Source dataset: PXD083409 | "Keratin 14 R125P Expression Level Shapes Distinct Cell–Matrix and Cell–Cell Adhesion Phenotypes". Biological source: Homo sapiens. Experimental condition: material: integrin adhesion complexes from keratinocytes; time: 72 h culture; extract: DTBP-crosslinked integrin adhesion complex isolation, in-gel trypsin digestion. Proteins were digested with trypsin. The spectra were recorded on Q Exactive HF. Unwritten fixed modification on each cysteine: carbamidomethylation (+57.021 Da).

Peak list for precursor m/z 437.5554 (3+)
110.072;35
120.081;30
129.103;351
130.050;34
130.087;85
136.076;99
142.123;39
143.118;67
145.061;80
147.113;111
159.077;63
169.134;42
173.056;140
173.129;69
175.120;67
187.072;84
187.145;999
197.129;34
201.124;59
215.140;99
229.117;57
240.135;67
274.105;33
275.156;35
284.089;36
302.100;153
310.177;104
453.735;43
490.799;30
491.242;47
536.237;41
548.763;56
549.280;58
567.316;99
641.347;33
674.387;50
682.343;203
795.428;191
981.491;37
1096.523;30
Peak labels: 129.103 = y1-H2O; 130.087 = y1-NH3; 136.076 = Y immonium; 145.061 = int. DG-CO; 147.113 = y1; 159.077 = int. GE-CO; 173.056 = int. DG; 187.072 = int. GE; 187.145 = a2; 197.129 = b2-H2O; 201.124 = int. LD-CO; 215.140 = b2; 229.117 = int. LD; 275.156 = y4-H2O++; 284.089 = int. DGE-H2O; 302.100 = int. DGE; 310.177 = y2; 453.735 = y7-H2O++; 536.237 = int. DEKY; 548.763 = y9++; 567.316 = y4; 682.343 = y5; 795.428 = y6; 981.491 = y8; 1096.523 = y9
Putative peptide: TLDGELDEKYK, probability 99%
Intensity explained: 82%
Bonds covered: 7 of 10
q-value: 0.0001
Organism: Homo sapiens
Precursor neutral mass: 1309.644 Da
Order taken from the database: T1-L2, G4-E5, E8-K9